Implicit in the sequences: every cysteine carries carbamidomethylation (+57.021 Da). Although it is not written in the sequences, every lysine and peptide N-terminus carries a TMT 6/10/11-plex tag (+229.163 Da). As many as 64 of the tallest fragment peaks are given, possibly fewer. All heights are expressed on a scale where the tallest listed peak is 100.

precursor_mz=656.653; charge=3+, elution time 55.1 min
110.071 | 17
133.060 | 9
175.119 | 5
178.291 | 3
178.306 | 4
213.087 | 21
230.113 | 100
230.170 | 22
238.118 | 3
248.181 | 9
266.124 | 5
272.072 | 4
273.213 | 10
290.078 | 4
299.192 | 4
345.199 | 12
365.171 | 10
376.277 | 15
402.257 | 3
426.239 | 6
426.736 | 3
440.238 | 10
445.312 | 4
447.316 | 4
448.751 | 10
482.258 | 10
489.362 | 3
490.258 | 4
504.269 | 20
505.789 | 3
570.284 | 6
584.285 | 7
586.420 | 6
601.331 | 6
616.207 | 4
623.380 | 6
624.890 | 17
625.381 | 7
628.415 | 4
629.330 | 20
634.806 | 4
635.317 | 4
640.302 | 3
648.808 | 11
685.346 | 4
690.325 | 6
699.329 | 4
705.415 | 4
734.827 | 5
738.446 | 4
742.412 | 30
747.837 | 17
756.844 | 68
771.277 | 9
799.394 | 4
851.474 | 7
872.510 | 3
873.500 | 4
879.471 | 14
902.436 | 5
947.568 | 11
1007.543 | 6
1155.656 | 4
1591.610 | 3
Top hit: DHFLHQCETDIIPN
How sure: very strong, 99%
Also possible: none found
Elemental formula: C83[13C]4H131N22[15N]O27S | Calculated monoisotopic mass: 1966.9410 Da | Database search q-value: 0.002 | Protein match: Mitochondrial import inner membrane translocase subunit TIM44 (Timm44, O35857) | Protein's organism: Mus musculus | Termini: one end was not made by the enzyme
Explained peaks: 110.071: H immonium; 133.060: y1; 213.087: y2-NH3; 230.113: y2; 230.170: tag ion; 266.124: internal HQ; 345.199: b1; 440.238: b5++; 482.258: b2; 504.269: b6++; 584.285: b7++; 601.331: a3; 629.330: b3; 648.808: b8++; 690.325: b9-H2O++; 699.329: b9++; 742.412: b4; 747.837: b10-H2O++; 756.844: b10++; 851.474: a5; 879.471: b5

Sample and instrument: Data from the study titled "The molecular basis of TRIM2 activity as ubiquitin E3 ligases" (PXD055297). Species listed for the study: Homo sapiens and Mus musculus. The sample: method: TMT isobaric labelling, high pH reversed-phase fractionation, nanoLC-MS/MS DDA; fraction: fraction 7. Cleavage enzyme: trypsin. The fragments were produced by HCD.